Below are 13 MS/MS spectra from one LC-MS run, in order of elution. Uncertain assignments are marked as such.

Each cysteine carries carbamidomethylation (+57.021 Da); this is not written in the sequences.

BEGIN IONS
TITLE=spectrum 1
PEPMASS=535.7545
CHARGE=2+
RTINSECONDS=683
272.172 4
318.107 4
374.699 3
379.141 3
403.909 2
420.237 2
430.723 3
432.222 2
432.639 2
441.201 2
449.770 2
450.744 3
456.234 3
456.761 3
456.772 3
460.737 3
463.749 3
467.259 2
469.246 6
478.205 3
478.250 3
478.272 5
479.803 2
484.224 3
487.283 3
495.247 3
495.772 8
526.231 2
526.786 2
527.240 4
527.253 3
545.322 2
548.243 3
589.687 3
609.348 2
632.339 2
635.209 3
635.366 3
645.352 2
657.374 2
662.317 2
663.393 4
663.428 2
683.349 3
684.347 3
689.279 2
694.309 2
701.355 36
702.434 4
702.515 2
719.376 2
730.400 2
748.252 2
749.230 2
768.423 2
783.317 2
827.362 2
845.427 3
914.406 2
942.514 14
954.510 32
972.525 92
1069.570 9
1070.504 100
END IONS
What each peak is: {"y2": 272.172, "b4": 432.222, "p-NH3 2+": 527.240, "b6": 632.339, "b7-H3PO4": 701.355, "y7": 827.362, "y8": 914.406, "p": 1070.504}
Interpretation: RSTSLSS[Phospho]PR, fairly confident
Explained intensity: 34%
Residues the ladder does not order: T3-S4, L5-S6, P8-R9

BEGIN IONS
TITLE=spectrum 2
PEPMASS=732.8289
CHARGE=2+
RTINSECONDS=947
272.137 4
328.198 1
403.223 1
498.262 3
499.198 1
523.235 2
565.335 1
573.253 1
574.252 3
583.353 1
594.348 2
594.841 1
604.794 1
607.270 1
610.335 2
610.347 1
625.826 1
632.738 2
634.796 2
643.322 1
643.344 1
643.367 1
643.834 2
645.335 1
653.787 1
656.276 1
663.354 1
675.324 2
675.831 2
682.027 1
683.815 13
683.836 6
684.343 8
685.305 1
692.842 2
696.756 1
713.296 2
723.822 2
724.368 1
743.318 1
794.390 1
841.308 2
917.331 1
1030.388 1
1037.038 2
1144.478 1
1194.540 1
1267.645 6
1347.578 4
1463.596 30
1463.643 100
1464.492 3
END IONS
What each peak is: {"b2": 272.137, "b9 2+": 523.235, "b5": 610.335, "p-H3PO4 2+": 683.836, "p-H3PO4 2+ M+1": 684.343, "p-H2O 2+": 723.822, "b6": 724.368}
Interpretation: RDPLQNS[Phospho]PGSEGK, leaning; alternatively RDPLQNSPGS[Phospho]EGK, doubtful
Same sequence; the site is what is uncertain.

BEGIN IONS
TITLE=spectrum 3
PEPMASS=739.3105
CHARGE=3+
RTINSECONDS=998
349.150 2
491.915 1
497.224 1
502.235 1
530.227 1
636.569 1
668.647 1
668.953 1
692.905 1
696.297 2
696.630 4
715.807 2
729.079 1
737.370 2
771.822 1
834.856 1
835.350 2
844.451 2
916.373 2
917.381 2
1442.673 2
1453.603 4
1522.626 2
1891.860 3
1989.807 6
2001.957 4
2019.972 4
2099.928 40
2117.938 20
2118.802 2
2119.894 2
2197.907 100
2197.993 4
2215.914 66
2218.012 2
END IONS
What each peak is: {"b5-H2O": 530.227, "y17 3+": 696.297, "y17 3+ M+1": 696.630, "y13 2+": 834.856, "y13 2+ M+1": 835.350, "y7-H3PO4": 844.451, "y14 2+": 916.373, "y12-H3PO4": 1442.673, "y11": 1453.603, "y12-H2O": 1522.626, "y16-H3PO4": 1891.860, "y16": 1989.807, "p": 2215.914}
Interpretation: EPSAYQSSTRS[Phospho]PS[Phospho]PYSRR, doubtful; alternatively EPSAYQSSTRS[Phospho]PSPYS[Phospho]RR, doubtful; alternatively EPSAYQSS[Phospho]TRSPS[Phospho]PYSRR, doubtful; alternatively EPSAYQSS[Phospho]TRS[Phospho]PSPYSRR, doubtful
Same sequence; the site is what is uncertain.

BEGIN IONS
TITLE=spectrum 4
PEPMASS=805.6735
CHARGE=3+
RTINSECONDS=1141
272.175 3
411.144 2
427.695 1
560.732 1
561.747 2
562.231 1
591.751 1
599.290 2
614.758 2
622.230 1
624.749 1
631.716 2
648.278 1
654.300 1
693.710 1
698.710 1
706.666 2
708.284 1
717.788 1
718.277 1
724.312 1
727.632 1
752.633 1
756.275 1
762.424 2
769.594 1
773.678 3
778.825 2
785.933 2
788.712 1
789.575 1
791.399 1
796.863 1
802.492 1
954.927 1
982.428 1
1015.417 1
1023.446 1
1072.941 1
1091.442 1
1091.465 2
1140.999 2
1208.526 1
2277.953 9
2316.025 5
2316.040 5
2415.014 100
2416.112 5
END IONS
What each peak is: {"y2": 272.175, "y7 2+": 427.695, "b10 2+": 560.732, "b5": 562.231, "y11-H3PO4 2+": 599.290, "y11 2+": 648.278, "y5": 654.300, "b13-H2O 2+": 708.284, "y8": 982.428, "b19-H3PO4 2+": 1023.446, "y10": 1208.526, "y20": 2277.953, "p": 2415.014}
Interpretation: HPPDDDLSQDSPEQEASKS[Phospho]PR, leaning; alternatively HPPDDDLSQDSPEQEAS[Phospho]KSPR, doubtful
Same sequence; the site is what is uncertain.

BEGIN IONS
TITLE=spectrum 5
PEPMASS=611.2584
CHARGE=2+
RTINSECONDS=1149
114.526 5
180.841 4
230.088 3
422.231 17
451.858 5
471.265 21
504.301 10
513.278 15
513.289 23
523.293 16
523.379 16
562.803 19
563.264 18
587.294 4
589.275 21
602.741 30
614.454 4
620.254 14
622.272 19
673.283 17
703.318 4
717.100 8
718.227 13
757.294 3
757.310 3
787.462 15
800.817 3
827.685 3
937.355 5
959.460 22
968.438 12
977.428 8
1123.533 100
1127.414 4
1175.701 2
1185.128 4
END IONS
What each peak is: {"p-NH3 2+": 602.741, "b5-H3PO4": 620.254, "b5": 718.227, "y7": 937.355, "b8-H3PO4": 977.428}
Interpretation: RQS[Phospho]VS[Phospho]PPYK, leaning; alternatively RQSVS[Phospho]PPY[Phospho]K, doubtful
Same sequence; the site is what is uncertain.

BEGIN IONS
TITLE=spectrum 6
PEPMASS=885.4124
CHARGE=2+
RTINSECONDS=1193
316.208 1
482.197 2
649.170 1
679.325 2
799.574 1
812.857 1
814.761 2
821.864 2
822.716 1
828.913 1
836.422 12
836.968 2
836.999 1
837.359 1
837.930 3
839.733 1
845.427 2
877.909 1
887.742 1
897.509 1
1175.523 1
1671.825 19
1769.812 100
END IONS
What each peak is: {"y4": 482.197, "b12-H3PO4 2+": 679.325, "y14-NH3 2+": 812.857, "p-H3PO4 2+": 836.422, "b10": 1175.523, "p": 1769.812}
Interpretation: KRPEPSSDYDLS[Phospho]PAK, tentative

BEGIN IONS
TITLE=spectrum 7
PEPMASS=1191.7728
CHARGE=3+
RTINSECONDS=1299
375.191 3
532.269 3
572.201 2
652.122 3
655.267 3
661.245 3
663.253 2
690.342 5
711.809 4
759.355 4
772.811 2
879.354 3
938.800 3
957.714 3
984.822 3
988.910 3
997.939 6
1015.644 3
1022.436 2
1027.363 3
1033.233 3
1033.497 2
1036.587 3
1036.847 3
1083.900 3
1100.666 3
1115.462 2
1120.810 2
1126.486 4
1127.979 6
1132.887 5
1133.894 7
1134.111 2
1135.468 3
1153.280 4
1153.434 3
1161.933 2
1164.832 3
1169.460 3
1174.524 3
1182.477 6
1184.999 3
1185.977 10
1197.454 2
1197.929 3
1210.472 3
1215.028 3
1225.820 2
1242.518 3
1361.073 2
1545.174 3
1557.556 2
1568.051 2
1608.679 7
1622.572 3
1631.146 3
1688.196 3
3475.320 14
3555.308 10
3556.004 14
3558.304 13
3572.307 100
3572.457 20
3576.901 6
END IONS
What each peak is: {"y5": 532.269, "b7-H2O": 572.201, "y13 2+": 655.267, "b8": 661.245, "y7": 690.342, "y14 2+": 711.809, "y19-NH3 2+": 988.910, "y22-NH3 2+": 1182.477, "y16": 1608.679}
Interpretation: EGGGDSSAS[Phospho]S[Phospho]PTEEEQEQGEIGACSDEGTAQEGK, doubtful; alternatively EGGGDSSASS[Phospho]PT[Phospho]EEEQEQGEIGACSDEGTAQEGK, doubtful
Same sequence; the site is what is uncertain.

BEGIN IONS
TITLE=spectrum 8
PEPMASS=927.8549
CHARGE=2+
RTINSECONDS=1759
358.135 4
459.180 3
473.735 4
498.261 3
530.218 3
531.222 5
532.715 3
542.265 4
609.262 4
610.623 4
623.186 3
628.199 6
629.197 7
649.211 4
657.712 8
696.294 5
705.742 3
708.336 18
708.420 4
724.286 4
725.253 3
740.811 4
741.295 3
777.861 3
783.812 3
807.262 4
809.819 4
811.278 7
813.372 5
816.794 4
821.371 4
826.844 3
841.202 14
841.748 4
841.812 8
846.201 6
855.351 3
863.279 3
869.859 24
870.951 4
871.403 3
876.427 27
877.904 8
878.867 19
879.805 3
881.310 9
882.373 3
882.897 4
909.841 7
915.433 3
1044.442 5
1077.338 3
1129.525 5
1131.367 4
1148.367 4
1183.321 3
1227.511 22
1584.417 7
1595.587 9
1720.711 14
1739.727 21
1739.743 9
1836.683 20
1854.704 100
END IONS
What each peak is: {"b6-H3PO4": 530.218, "b6": 628.199, "y5": 708.336, "b7": 725.253, "y14 2+": 841.812, "y7": 876.427, "p-H3PO4 2+": 878.867, "b9-H3PO4": 881.310, "y10-H3PO4": 1129.525, "y10": 1227.511, "y13": 1595.587, "p": 1854.704}
Interpretation: ATSS[Phospho]SNPSS[Phospho]PAPDWYK, tentative; alternatively ATSSS[Phospho]NPSS[Phospho]PAPDWYK, doubtful; alternatively ATSS[Phospho]SNPS[Phospho]SPAPDWYK, doubtful; alternatively ATSSS[Phospho]NPS[Phospho]SPAPDWYK, doubtful
Same sequence; the site is what is uncertain.

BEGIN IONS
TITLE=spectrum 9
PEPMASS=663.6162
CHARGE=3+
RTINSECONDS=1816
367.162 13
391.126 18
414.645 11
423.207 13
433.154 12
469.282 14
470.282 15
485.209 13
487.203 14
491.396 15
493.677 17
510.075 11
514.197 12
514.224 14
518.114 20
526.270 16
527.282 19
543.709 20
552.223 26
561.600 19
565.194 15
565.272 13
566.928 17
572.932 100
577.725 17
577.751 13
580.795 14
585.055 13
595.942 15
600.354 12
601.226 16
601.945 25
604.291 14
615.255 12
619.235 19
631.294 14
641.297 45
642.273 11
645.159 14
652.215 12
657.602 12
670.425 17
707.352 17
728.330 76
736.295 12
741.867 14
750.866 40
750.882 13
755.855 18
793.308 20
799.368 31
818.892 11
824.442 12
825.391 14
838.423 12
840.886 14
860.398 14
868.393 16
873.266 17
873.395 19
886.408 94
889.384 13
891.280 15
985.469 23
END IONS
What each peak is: {"b4-H3PO4": 391.126, "y4": 526.270, "b6-H3PO4": 565.194, "y5": 641.297, "b6-H2O": 645.159, "y13 2+": 707.352, "y6": 728.330, "y14-H2O 2+": 741.867, "y14 2+": 750.866, "b8-H3PO4": 793.308, "y7": 799.368, "y8-H2O": 868.393, "b8-H2O": 873.266, "y8": 886.408, "b8": 891.280, "y9": 985.469}
Interpretation: S[Phospho]SSM[Oxidation]SSIDLVSASDDVHR, tentative; alternatively SS[Phospho]SM[Oxidation]SSIDLVSASDDVHR, doubtful; alternatively SSS[Phospho]M[Oxidation]SSIDLVSASDDVHR, doubtful
Same sequence; the site is what is uncertain.

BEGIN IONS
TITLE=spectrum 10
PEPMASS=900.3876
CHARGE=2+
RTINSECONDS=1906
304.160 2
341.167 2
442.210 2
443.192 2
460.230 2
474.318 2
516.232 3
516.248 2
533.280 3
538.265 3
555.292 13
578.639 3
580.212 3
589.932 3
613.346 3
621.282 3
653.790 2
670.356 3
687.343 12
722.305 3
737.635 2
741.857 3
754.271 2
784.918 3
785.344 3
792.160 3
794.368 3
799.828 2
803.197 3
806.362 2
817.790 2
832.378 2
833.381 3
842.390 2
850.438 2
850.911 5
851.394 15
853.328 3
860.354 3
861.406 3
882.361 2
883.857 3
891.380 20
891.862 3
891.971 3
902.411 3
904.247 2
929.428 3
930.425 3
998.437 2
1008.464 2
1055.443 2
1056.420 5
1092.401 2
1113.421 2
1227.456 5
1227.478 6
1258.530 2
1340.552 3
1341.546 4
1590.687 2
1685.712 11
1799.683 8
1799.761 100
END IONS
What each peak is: {"y2": 304.160, "b3-H2O": 341.167, "b4-H2O": 442.210, "b4-NH3": 443.192, "y4-NH3": 516.248, "b5-H2O": 555.292, "y6": 687.343, "y15-H3PO4 2+": 794.368, "b8": 832.378, "p-H3PO4 2+": 851.394, "p-H2O 2+": 891.380, "p-NH3 2+": 891.862, "b10": 1113.421, "y11": 1227.456, "y12": 1340.552, "y12 M+1": 1341.546, "y15": 1685.712, "p": 1799.761}
Interpretation: NPFTLGDSS[Phospho]NPGQTER, leaning; alternatively NPFTLGDS[Phospho]SNPGQTER, doubtful
Same sequence; the site is what is uncertain.

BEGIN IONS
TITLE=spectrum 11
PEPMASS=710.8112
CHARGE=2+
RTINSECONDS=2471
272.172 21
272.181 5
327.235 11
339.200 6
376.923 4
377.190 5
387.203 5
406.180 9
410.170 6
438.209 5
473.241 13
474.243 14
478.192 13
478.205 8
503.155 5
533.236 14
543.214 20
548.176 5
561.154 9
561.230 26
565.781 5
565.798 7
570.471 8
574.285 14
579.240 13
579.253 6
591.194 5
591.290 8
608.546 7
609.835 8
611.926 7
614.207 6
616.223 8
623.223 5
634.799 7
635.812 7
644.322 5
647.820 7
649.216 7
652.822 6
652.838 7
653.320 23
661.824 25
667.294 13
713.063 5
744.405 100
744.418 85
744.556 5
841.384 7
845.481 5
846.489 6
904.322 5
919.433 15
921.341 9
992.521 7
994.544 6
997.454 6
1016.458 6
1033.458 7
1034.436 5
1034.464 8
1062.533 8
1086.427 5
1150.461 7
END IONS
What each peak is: {"y2": 272.172, "y3": 387.203, "int. PFID": 473.241, "b5-H3PO4": 478.192, "int. SS[Phospho]FT": 503.155, "b6-H3PO4": 579.240, "p-H3PO4 2+": 661.824, "y11 2+": 667.294, "y6": 744.405, "b8": 921.341, "y8": 992.521, "b9": 1034.436}
Interpretation: SSSS[Phospho]FTPFIDPR, tentative; alternatively SSS[Phospho]SFTPFIDPR, doubtful; alternatively S[Phospho]SSSFTPFIDPR, doubtful; alternatively SS[Phospho]SSFTPFIDPR, doubtful
Same sequence; the site is what is uncertain.

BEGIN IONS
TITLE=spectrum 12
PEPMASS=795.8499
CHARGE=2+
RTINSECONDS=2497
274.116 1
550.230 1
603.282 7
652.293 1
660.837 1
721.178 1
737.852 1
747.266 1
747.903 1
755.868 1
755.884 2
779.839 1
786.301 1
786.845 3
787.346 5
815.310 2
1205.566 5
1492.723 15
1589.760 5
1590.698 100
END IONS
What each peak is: {"y4": 550.230, "p-H2O 2+": 786.845, "p-NH3 2+": 787.346, "b7": 815.310, "p": 1590.698}
Interpretation: ARS[Phospho]GTFDLLEMDR, doubtful; alternatively ARSGT[Phospho]FDLLEMDR, doubtful
Same sequence; the site is what is uncertain.

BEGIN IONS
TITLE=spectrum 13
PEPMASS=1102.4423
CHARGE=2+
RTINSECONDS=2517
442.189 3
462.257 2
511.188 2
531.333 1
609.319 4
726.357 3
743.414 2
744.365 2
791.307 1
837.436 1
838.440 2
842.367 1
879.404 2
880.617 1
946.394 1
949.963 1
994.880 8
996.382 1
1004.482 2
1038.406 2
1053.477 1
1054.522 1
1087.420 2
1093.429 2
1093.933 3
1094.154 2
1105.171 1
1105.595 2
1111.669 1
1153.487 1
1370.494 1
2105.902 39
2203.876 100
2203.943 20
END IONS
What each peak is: {"y4": 462.257, "y5": 609.319, "y7": 837.436, "y16 2+": 994.880, "y17 2+": 1038.406, "p-H2O 2+": 1093.429, "p-NH3 2+": 1093.933, "p": 2203.876}
Interpretation: KSPVFS[Phospho]DEDS[Phospho]DLDFDISK, leaning; alternatively KS[Phospho]PVFSDEDS[Phospho]DLDFDISK, doubtful; alternatively KS[Phospho]PVFS[Phospho]DEDSDLDFDISK, doubtful
Same sequence; the site is what is uncertain.

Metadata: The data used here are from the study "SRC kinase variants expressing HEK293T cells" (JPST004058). The sample is from Homo sapiens. Recorded for this sample: strain: HEK293T; material: cell lysate; extract: TiO2 phosphopeptide enrichment; genotype: GFP only (control). The proteins underwent trypsin digestion.